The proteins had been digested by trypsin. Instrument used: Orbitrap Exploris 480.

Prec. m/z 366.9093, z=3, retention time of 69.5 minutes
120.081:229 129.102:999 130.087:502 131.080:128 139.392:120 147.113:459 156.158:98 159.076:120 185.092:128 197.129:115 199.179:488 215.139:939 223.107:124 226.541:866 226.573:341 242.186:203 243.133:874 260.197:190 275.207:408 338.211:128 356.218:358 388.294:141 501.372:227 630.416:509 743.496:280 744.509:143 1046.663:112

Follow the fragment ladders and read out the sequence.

The precursor appears at m/z 366.9093 with charge 3+; its neutral mass is 1097.706 Da.

The y series is read from the C-terminus and starts from water plus a proton (19.018):
y1 147.113: +128.095 = K
y2 275.207: +128.094 = K
y3 388.294: +113.087 = L/I
y4 501.372: +113.078 = L/I
y5 630.416: +129.044 = E
y6 743.496: +113.080 = L/I
The whole peptide (MH+) lies 355.22 above the last y ion, matching an open gap

b series | from N-terminus | start H+ (1.007):
b2 243.133: +242.126 = a gap consistent with E + L/I, or K + N
b3 356.218: +113.085 = L/I

So far the sequence reads [gap 242.126]LLELLKK, with masses in place of the unread parts. L is written for L/I.

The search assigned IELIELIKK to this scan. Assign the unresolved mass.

242.126 Da is IE, whose residues add up to 242.127.
Whole peptide: calculated 1097.706 Da, measured 1097.706.

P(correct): 0.99
Ions assigned: 147.113 y1+ +K, 275.207 y2+ +K, 388.294 y3+ +I, 501.372 y4+ +L, 630.416 y5+ +E, 743.496 y6+ +I, 243.133 b2+ +IE, 356.218 b3+ +L, 129.102 y1-H2O+, 130.087 y1-NH3+, 338.211 b3-H2O+, 215.139 a2+, 242.186 int IK